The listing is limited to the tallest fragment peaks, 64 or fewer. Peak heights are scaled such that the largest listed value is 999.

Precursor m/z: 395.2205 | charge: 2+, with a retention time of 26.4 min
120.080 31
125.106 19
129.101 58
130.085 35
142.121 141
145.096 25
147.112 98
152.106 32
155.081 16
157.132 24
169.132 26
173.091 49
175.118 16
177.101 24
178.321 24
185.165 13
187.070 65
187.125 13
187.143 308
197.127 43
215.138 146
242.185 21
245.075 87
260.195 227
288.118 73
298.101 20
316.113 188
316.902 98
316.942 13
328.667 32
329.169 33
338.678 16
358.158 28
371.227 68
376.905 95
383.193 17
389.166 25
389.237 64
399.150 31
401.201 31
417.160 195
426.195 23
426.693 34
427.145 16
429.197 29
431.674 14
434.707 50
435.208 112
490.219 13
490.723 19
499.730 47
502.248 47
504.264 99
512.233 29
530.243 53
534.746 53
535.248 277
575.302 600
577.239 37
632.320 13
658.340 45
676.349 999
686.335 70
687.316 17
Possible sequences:
* ITADEIK (0.95)
PTMs: none; Molecular formula: C34H60N8O13; Mass error: -1.9 ppm; Stretches of unproven order: none
Identified fragments:
676.349	y6
575.302	y5
187.143	a2
260.195	y2
417.160	internal-TADE
316.113	internal-ADE
215.138	b2
504.264	y4
147.112	y1
245.075	internal-DE
288.118	internal-TAD
371.227	y3-18
187.070	internal-AD
389.237	y3
129.101	y1-18
530.243	b5
173.091	internal-TA
502.248	a5
658.340	y6-18
197.127	b2-18
130.085	y1-17
401.201	b4
512.233	b5-18
429.197	internal-ADEI
358.158	internal-DEI
145.096	internal-TA-28
242.185	y2-18
298.101	internal-ADE-18
383.193	b4-18
155.081	internal-TA-18
338.678	y6(2+)

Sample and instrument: The study's record names Yarrowia lipolytica and Rhodotorula toruloides. Protease for the digest: trypsin. Acquired with HCD fragmentation.